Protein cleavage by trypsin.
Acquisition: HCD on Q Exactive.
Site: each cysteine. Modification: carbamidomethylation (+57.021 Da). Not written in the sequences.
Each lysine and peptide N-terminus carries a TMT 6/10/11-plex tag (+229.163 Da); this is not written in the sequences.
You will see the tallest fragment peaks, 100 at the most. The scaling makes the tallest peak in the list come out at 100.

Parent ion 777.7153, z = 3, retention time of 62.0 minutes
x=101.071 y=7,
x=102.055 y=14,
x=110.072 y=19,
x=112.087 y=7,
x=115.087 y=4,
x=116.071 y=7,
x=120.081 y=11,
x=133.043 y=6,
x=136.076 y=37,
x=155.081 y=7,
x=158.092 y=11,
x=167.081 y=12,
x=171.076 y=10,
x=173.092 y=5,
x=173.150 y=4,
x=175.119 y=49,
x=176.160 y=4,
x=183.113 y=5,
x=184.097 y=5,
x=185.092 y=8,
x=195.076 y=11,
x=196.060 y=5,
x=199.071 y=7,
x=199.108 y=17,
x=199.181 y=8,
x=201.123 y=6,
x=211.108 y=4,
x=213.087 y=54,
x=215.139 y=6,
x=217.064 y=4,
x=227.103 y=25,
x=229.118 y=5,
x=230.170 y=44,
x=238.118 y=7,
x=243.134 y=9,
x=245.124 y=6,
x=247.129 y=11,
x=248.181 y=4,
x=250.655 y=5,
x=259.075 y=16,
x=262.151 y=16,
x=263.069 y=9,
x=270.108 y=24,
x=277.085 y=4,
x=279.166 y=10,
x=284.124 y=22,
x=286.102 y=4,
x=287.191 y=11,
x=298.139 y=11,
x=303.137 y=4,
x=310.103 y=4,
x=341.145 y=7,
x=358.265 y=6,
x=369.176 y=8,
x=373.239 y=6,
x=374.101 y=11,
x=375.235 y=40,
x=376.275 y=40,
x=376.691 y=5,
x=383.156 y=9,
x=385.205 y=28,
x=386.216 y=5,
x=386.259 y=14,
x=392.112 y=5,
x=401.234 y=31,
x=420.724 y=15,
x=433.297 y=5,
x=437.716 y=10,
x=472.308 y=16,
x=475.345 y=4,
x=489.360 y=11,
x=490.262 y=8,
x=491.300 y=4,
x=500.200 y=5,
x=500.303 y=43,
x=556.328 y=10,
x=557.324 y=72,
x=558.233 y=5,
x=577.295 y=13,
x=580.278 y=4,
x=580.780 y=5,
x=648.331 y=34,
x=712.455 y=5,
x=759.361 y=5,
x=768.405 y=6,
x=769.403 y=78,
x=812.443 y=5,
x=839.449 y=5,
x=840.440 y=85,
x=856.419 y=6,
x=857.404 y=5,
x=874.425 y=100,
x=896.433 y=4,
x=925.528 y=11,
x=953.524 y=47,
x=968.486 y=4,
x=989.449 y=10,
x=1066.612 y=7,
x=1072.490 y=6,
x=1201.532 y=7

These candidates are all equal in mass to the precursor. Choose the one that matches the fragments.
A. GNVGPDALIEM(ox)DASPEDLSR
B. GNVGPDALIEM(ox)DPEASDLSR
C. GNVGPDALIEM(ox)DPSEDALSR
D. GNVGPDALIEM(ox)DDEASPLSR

Candidate B.

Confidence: almost certain, 99%
Assigned peaks: 102.055 [E immonium]; 112.087 [R-NH3 immonium]; 155.081 [internal GP]; 158.092 [y1-NH3]; 175.119 [y1]; 183.113 [internal LS-H2O]; 185.092 [internal PD-CO]; 199.108 [internal PE-CO]; 201.123 [internal LS]; 213.087 [internal PD]; 215.139 [internal IE-CO]; 227.103 [internal PE]; 229.118 [internal DL]; 230.170 [cleaved tag]; 243.134 [internal IE]; 245.124 [y2-NH3]; 259.075 [internal EM(ox)-H2O]; 262.151 [y2]; 263.069 [internal M(ox)D]; 270.108 [internal GPD]; 277.085 [internal EM(ox)]; 284.124 [internal PDA]; 287.191 [b1]; 298.139 [internal PEA]; 341.145 [internal GPDA]; 369.176 [internal VGPD]; 373.239 [a2]; 374.101 [internal EM(ox)D-H2O]; 375.235 [y3]; 392.112 [internal EM(ox)D]; 401.234 [b2]; 437.716 [y8^2+]; 472.308 [a3]; 490.262 [y4]; 500.200 [internal PEASD]; 500.303 [b3]; 557.324 [b4]; 577.295 [y5]; 648.331 [y6]; 759.361 [y7-H2O]; 769.403 [b6]; 812.443 [a7]; 840.440 [b7]; 856.419 [y8-H2O]; 857.404 [y8-NH3]; 874.425 [y8]; 925.528 [a8]; 953.524 [b8]; 989.449 [y9]; 1066.612 [b9]; 1072.490 [y10-CH4SO]; 1201.532 [y11-CH4SO]